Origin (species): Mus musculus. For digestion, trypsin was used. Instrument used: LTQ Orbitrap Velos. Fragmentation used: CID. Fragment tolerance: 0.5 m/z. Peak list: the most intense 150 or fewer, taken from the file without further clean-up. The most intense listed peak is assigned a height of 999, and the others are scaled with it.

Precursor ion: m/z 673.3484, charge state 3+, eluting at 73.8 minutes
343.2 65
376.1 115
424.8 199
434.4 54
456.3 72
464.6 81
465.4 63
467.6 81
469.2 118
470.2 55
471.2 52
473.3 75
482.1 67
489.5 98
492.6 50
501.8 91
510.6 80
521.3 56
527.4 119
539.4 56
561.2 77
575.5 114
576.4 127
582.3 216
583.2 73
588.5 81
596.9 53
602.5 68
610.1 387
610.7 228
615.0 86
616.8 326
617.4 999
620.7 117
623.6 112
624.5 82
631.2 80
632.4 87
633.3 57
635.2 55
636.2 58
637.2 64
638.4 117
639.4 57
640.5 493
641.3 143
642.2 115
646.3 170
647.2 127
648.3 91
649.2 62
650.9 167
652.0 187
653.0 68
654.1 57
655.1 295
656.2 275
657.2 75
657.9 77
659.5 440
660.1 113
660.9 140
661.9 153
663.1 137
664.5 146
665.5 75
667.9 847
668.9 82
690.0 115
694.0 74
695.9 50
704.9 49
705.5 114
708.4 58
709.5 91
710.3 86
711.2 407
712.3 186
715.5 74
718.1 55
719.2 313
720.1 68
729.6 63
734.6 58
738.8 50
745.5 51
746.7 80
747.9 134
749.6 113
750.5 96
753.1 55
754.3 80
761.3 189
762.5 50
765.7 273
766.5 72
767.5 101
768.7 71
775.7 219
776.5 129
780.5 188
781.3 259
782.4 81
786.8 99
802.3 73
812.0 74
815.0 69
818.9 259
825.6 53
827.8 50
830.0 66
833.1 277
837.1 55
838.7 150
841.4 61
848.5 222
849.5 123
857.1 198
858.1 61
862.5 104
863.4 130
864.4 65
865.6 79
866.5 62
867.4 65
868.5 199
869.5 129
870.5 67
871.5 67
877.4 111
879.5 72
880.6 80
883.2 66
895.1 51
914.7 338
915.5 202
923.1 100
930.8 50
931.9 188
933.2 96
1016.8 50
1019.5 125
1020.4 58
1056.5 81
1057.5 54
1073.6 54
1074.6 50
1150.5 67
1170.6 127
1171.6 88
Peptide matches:
1. (tmt)-ILALC(nem)MGNHELYMR [99%]
Modifications: a TMT 6/10/11-plex tag on the N-terminus and N-ethylmaleimide on C5
Calculated monoisotopic mass: 2017.0150 Da
Error: +4.1 ppm
Bond coverage: 12 of 13
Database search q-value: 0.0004
Measured neutral mass: 2017.023 Da
Identified fragments:
343.2: b1
456.3: b2
469.2: y3
510.6: y8^2
527.4: b3
582.3: y4
583.2: y4+i
640.5: b4
690.0: y10^2
711.2: y5
712.3: y5+i
719.2: b10^2
775.7: b11^2
838.7: y13^2
848.5: y6
849.5: y6+i
857.1: b12^2
868.5: b5
869.5: b5+i
1019.5: y8
1020.4: y8+i
1056.5: b7
1057.5: b7+i
1150.5: y9
1170.6: b8
1171.6: b8+i